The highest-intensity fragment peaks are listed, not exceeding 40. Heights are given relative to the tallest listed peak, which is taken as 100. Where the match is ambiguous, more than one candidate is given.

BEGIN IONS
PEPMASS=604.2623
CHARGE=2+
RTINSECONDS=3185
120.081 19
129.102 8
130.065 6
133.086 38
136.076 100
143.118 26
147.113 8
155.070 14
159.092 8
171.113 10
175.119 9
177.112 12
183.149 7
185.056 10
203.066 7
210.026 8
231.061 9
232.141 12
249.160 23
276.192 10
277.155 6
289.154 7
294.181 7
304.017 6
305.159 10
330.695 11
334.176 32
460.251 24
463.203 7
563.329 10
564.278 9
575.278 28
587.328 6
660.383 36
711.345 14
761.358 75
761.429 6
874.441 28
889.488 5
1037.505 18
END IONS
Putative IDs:
1. DDEYDYLFK (0.90)
Modifications: none
Chemical formula: C56H74N10O20
Monoisotopic mass: 1206.5081 Da
Share of listed intensity explained: 28%
Bonds covered: 3 of 8
Order not shown by the fragments: E3-L7
Peak labels: 147.113 y1 +K, 294.181 y2 +F, 231.061 b2 +DD, 129.102 y1-H2O, 277.155 y2-NH3, 334.176 y5-H2O 2+, 203.066 a2, 120.081 imm. F, 136.076 imm. Y
Likely also present: GIYLWDVEGR/2 at m/z 604.31, with 171.113 b2, 175.119 y1, 232.141 y2, 460.251 y4, 575.278 y5, 761.358 y6, 874.441 y7, 1037.505 y8

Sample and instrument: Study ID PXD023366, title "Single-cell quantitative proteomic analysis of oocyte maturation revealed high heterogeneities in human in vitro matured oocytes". Sample species: Homo sapiens. Conditions of this sample: material: oocyte (single cell); time: metaphase II; treatment: in vitro maturation. Digest: trypsin. Instrument and fragmentation method: Q Exactive HF, HCD.